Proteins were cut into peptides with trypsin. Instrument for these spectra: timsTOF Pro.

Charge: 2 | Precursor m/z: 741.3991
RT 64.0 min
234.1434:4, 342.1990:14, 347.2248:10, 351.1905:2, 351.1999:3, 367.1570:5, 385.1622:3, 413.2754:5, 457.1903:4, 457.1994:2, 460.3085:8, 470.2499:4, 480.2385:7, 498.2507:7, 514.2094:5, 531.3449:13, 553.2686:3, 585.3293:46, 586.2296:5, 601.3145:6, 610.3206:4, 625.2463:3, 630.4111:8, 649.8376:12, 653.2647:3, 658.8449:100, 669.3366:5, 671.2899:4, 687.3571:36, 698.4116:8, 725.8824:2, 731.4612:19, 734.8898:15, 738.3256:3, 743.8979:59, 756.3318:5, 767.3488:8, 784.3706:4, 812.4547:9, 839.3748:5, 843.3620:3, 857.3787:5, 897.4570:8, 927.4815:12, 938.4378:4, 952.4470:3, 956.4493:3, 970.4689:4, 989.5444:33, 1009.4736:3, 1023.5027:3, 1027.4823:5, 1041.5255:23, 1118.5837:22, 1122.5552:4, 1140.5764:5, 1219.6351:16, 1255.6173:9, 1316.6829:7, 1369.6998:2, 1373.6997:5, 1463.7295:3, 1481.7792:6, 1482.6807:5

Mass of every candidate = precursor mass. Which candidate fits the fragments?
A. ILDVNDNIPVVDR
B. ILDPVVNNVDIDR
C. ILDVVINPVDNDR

ILDVNDNIPVVDR, listed as A. The counts of b and y ions that match are 9 for A, 2 for B and 3 for C.

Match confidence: 0.99
Marked peaks: b3 at 342.20 | NDNI internal at 457.20 | y5 at 585.33 | y6 at 698.41 | b7-NH3 at 767.35 | b7 at 784.37 | y7 at 812.45 | b8 at 897.46 | y8 at 927.48 | y9-H2O at 1023.50 | y9 at 1041.53 | y11 at 1255.62 | precursor at 1481.78